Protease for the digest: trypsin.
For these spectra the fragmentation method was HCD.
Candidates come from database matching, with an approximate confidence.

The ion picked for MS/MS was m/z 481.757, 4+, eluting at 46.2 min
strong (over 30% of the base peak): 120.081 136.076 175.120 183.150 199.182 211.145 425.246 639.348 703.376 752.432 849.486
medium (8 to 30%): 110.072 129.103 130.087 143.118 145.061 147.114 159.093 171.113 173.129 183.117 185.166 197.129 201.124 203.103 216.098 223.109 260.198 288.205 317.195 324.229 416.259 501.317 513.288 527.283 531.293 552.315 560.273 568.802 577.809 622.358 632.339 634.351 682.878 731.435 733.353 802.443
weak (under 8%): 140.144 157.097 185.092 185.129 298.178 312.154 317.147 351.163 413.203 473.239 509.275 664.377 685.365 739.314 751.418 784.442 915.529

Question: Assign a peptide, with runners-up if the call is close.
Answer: SPLDFPIEWERPKPGR (confident)

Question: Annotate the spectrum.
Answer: y1 (175.12); y8^2 (513.29); y9^2 (577.81); y10^2 (634.35); y11^2 (682.88); b2 (185.09); b3 (298.18); b4 (413.20); b5 (560.27); y9-H2O^2 (568.80); a2 (157.10); F immonium (120.08); W immonium (159.09)